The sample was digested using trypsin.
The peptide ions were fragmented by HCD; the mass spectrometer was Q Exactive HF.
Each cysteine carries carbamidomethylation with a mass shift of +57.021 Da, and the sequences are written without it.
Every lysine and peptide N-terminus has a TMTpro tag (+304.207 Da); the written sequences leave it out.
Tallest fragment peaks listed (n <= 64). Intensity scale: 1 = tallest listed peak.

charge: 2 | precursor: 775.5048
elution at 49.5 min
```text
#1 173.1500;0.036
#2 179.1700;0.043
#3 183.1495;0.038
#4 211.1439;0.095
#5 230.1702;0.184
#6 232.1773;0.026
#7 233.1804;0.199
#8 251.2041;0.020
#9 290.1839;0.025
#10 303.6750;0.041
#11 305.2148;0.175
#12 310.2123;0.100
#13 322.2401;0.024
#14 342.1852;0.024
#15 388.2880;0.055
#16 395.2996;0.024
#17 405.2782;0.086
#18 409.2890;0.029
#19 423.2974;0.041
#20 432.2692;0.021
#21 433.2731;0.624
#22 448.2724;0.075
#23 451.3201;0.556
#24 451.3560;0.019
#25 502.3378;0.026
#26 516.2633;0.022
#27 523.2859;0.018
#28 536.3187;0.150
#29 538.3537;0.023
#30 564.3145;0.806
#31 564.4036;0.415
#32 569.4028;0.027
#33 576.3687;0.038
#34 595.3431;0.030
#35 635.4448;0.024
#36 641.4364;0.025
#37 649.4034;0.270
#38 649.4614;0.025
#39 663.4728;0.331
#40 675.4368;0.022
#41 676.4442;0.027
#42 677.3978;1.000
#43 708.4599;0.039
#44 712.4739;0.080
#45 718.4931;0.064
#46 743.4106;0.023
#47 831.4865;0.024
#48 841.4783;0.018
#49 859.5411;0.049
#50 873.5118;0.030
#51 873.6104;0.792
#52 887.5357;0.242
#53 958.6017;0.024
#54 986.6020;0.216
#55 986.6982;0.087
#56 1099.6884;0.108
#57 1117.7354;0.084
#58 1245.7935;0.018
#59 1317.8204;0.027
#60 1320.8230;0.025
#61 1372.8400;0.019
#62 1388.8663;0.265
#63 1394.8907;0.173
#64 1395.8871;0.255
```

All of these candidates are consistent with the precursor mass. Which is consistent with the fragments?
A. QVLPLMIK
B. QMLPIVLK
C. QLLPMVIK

Answer: B

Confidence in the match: 0.98
Labelled peaks:
int LP-CO	183.1495
int LP	211.1439
tag ion	305.2148
int PIV	310.2123
int MLP	342.1852
a1	405.2782
int LPIV	423.2974
b1	433.2731
y1	451.3201
a2	536.3187
b2	564.3145
y2	564.4036
a3	649.4034
y3	663.4728
b3	677.3978
a5	859.5411
y5	873.6104
b5	887.5357
b6	986.6020
y6	986.6982
b7	1099.6884
y7	1117.7354